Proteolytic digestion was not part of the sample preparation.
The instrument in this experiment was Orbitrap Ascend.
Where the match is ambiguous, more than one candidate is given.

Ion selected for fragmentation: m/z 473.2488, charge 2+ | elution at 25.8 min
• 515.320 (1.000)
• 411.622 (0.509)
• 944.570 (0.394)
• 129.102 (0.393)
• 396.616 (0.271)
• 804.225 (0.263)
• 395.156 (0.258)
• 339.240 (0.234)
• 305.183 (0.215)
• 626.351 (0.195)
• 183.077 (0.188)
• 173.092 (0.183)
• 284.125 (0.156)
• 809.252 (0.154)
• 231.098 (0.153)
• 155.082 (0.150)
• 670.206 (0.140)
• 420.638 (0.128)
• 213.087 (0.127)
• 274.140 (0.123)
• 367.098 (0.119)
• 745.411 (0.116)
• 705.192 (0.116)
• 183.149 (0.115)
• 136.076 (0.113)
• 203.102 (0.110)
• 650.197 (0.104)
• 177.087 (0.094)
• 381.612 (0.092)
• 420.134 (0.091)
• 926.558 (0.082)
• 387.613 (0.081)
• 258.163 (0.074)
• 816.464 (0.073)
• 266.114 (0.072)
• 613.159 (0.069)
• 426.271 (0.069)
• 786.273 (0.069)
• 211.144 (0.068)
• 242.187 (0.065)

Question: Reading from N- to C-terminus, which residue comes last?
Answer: Alanine, symbol A.

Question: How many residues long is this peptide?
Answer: Length: 9 residues.

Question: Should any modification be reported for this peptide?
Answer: None.

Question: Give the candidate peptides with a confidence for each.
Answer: {"EATEPLKSA": "99%"}

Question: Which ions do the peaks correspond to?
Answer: a2 = 173.092, y2 = 177.087, b2-18 = 183.077, y5(2+) = 258.163, a3 = 274.140, b3-18 = 284.125, y3 = 305.183, PLK internal = 339.240, PLKS internal = 426.271, y5 = 515.320, y6-18 = 626.351, y7 = 745.411